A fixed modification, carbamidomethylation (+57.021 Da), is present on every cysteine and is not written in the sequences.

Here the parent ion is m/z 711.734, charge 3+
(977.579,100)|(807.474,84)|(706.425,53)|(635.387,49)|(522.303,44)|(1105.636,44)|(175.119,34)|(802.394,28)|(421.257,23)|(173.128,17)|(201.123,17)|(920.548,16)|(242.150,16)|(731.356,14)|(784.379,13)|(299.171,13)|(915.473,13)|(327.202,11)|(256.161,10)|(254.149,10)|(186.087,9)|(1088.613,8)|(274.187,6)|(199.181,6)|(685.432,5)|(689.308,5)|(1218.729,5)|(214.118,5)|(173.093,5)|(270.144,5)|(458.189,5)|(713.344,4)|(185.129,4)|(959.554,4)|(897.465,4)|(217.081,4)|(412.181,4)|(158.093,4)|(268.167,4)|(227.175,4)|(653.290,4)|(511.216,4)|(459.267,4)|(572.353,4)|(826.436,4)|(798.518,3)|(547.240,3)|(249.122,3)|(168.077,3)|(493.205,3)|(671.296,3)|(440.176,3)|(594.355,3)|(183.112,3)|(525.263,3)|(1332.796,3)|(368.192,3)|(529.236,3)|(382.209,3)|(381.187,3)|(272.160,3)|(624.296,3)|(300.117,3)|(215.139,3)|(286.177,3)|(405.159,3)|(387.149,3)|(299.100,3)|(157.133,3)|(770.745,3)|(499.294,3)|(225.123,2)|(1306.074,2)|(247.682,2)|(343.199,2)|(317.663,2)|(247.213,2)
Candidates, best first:
* ISSETAAAALLQGLTALTFVR, high, 99%
Modifications: none; Molecular formula: C95H161N25O30; Calculated monoisotopic mass: 2132.1841 Da; Share of listed intensity explained: 85%; Bonds covered: 14 of 20; Protein match: Probable quinone oxidoreductase (SMACR_01165, A0A8S8ZBI7); Species: Sordaria macrospora
Marked peaks: internal-AL-CO = 157.133 | y1-NH3 = 158.093 | internal-TA = 173.093 | a2 = 173.128 | y1 = 175.119 | b2-H2O = 183.112 | internal-AL = 185.129 | internal-QG = 186.087 | internal-LL-CO = 199.181 | b2 = 201.123 | internal-AAA = 214.118 | internal-LT = 215.139 | internal-SE = 217.081 | internal-LL = 227.175 | internal-LQ = 242.150 | internal-TF = 249.122 | internal-GLT-H2O = 254.149 | internal-LTA-H2O = 268.167 | b3-H2O = 270.144 | internal-GLT = 272.160 | y2 = 274.187 | internal-LTA = 286.177 | internal-LQG = 299.171 | internal-AAAL = 327.202 | internal-GLTA = 343.199 | internal-SSET = 405.159 | y3 = 421.257 | y4 = 522.303 | y5 = 635.387 | y6 = 706.425 | b8-H2O = 713.344 | b8 = 731.356 | b9-H2O = 784.379 | b9 = 802.394 | y7 = 807.474 | b10-H2O = 897.465 | b10 = 915.473 | y8 = 920.548 | y9 = 977.579 | y10-NH3 = 1088.613 | y10 = 1105.636 | y11 = 1218.729

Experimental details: The sample derives from Sordaria macrospora. Sample details: material: mycelium, biotin affinity-enriched proteins; medium: Biomalt maize medium. The protease used was trypsin. What were the spectra measured on? Q Exactive HF. These are deconvoluted peaks, so an ion of higher charge, the precursor included, can appear at its 1+ m/z.